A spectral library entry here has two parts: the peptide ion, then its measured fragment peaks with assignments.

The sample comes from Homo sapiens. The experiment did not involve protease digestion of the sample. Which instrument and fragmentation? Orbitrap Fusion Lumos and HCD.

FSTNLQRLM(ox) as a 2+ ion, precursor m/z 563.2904
1. 110.071   4
2. 120.081   24 immonium F
3. 129.102   13
4. 136.076   8
5. 166.053   5 y1
6. 175.119   8
7. 185.165   6
8. 187.108   10
9. 201.123   16
10. 207.113   11 a2
11. 216.098   4
12. 217.097   4 b2-H2O
13. 229.118   5
14. 235.108   8 b2
15. 247.118   4
16. 279.137   4 y2
17. 318.145   4 b3-H2O
18. 435.238   8 y3
19. 448.247   4
20. 449.265   5
21. 451.197   4
22. 456.763   5
23. 487.334   6
24. 499.298   4 y4-CH4SO
25. 500.281   13
26. 505.721   4
27. 506.296   100
28. 507.307   4
29. 555.301   6
30. 676.381   14 y5
31. 726.431   5 y6-CH4SO
32. 750.453   5
33. 756.417   14
34. 790.424   11 y6
35. 827.482   5
36. 891.472   16 y7
37. 893.463   4
38. 895.486   7
39. 897.523   9
40. 978.506   6 y8
Posterior probability: 0.99

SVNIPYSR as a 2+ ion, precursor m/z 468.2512
1. 114.092   1
2. 157.134   1
3. 159.113   55 a2
4. 175.119   4 y1
5. 183.113   2
6. 187.108   20 b2
7. 200.140   16 int(NI-CO)
8. 214.119   2 int(VN)
9. 228.134   3 int(NI)
10. 233.129   2 int(PY-CO)
11. 242.114   1
12. 245.125   1 y2-NH3
13. 261.123   2 int(PY)
14. 261.637   4 y4++
15. 262.152   1 y2
16. 301.151   33 b3
17. 348.155   1 int(PYS)
18. 369.213   2
19. 386.240   4 a4
20. 414.235   2 b4
21. 425.214   3 y3
22. 462.234   1
23. 504.257   2 y4-H2O
24. 505.240   8 y4-NH3
25. 522.268   100 y4
26. 635.352   14 y5
27. 686.384   2
28. 731.386   1 y6-H2O
29. 732.369   8 y6-NH3
30. 749.395   70 y6
31. 760.364   1
32. 821.419   1
33. 859.433   2
Posterior probability: 0.99

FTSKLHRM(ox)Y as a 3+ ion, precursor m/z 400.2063
1. 110.071   14 immonium H
2. 120.081   100 immonium F
3. 127.087   5
4. 129.102   64
5. 136.076   13 immonium Y
6. 175.119   16
7. 176.107   17
8. 178.218   5
9. 187.108   36
10. 197.164   4
11. 216.134   8
12. 221.128   10 a2
13. 235.108   4
14. 299.148   8
15. 308.153   19
16. 322.151   9
17. 346.478   14
18. 362.696   9
19. 371.209   54
20. 392.221   5
21. 421.219   6 y3-CH4SO
22. 427.751   35
23. 430.267   5 int(TSKL)
24. 443.748   14 y7-CH4SO++
25. 444.741   5
26. 475.748   13 y7++
27. 483.286   7
28. 485.218   5 y3
29. 491.799   57
30. 494.272   28 y8-CH4SO++
31. 499.270   5
32. 526.272   15 y8++
33. 558.278   25 y4-CH4SO
34. 622.277   19 y4
35. 648.334   4
36. 671.363   29 y5-CH4SO
37. 724.383   7
38. 735.361   17 y5
39. 741.413   7
40. 799.457   4 y6-CH4SO
Posterior probability: 0.99

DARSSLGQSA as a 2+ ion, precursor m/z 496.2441
1. 120.081   6
2. 157.134   4
3. 159.077   12 a2
4. 177.087   57 y2
5. 186.087   15 int(GQ)
6. 199.072   4
7. 228.098   5
8. 256.093   6
9. 270.108   6
10. 287.135   5 y3-H2O
11. 301.666   6
12. 327.130   8
13. 330.177   4
14. 335.169   4 b7-H2O++
15. 343.173   4 b3
16. 344.175   5 b7++
17. 345.140   7 y4-NH3
18. 352.688   10
19. 408.205   4 b8++
20. 442.714   8 b9-H2O++
21. 443.210   6 b9-NH3++
22. 451.719   7 b9++
23. 463.793   7
24. 477.823   4
25. 478.726   8
26. 487.237   10 parent-H2O++
27. 517.237   17 b5
28. 602.326   19 a6
29. 612.311   5 b6-H2O
30. 630.321   69 b6
31. 687.342   58 b7
32. 700.375   5
33. 704.370   11
34. 756.363   6
35. 787.406   31 y8-H2O
36. 807.412   6
37. 815.401   100 b8
38. 843.397   4
39. 885.411   4 b9-NH3
40. 902.435   4 b9
Posterior probability: 0.99